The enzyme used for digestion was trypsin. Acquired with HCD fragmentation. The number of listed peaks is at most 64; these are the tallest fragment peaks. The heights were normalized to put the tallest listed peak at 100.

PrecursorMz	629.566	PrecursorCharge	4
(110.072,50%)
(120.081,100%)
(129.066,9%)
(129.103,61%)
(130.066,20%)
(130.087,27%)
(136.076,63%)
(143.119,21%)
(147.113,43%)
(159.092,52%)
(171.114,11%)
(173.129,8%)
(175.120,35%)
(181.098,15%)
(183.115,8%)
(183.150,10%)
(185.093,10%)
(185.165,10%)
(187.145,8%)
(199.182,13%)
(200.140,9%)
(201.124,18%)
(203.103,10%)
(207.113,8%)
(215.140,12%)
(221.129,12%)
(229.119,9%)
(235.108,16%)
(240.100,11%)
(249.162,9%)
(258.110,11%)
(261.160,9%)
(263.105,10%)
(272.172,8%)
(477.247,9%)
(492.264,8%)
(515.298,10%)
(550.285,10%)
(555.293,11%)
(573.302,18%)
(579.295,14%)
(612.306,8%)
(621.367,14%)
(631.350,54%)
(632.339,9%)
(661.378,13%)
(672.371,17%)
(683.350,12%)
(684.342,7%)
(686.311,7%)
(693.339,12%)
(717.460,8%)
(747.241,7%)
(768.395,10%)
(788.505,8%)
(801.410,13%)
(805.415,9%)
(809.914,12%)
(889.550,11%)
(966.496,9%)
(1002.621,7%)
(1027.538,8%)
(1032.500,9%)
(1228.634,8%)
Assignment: SRDITVEQGLEHVATWNSGM[Oxidation]LR
P(correct): 99%
PTMs: oxidation on M20; Elemental formula: C106H171N33O36S; Monoisotopic mass: 2514.2285 Da; Share of listed intensity explained: 28%; Bond coverage: 11 of 21; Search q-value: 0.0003; Order not shown by the fragments: S1-T5, Q8-L10, V13-A14, T15-W16, G19-L21
What each peak is: y1 +R (175.12) | y4 +GM[Oxidation]L (492.26) | y5 +S (579.30) | y6 +N (693.34) | b5 (573.30) | b6 +V (672.37) | b7 +E (801.41) | b10^2 +QGL (550.29) | b11 +E (1228.63) | b12^2 +H (683.35) | b14^2 +VA (768.40) | y5-CH4SO (515.30) | b5-H2O (555.29) | b15-H2O^2 (809.91) | b19-NH3^2 (1032.50) | imm H (110.07) | imm W (159.09)